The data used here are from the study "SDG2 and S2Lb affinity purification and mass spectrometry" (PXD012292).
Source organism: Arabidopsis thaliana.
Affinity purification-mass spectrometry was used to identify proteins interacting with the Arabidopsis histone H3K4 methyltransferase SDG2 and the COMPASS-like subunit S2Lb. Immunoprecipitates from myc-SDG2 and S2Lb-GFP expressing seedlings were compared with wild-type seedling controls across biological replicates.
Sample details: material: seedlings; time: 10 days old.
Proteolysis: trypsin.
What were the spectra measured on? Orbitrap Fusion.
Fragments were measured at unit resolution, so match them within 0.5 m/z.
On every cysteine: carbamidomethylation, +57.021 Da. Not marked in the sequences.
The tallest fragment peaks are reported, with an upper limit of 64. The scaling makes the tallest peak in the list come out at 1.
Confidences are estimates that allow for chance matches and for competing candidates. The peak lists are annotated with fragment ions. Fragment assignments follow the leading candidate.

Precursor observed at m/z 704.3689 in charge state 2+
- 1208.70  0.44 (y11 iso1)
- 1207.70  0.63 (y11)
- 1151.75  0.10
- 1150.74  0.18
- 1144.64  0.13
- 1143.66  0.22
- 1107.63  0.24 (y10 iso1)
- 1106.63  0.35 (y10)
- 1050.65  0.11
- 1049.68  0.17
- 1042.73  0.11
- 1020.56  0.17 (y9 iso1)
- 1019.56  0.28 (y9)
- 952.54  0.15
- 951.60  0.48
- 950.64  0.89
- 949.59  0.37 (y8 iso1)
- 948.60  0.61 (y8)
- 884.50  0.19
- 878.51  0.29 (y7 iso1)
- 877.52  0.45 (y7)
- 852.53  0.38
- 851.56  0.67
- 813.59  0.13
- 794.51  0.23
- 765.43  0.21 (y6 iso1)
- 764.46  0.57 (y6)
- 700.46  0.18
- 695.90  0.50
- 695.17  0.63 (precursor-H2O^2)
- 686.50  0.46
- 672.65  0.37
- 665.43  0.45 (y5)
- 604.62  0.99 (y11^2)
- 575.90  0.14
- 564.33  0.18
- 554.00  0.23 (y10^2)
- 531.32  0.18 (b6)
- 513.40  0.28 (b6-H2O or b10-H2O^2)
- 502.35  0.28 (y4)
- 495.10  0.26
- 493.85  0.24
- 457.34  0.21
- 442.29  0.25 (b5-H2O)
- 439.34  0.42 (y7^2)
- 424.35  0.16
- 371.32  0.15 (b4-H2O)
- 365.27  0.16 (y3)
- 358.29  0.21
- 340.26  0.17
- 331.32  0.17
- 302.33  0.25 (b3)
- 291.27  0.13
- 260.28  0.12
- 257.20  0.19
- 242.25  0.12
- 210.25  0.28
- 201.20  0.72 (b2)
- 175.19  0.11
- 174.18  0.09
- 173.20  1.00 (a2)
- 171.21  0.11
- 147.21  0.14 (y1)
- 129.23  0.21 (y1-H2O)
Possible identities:
1. TVTSAAIVYHM(ox)AK: 0.99
Chemical formula: C62H102N16O19S | Monoisotopic mass: 1406.7228 Da | Precursor error: +0.3 ppm | Explained intensity: 56% | Bond coverage: 10 of 12 | Protein: Regulator of nonsense transcripts 1 homolog (UPF1, Q9FJR0)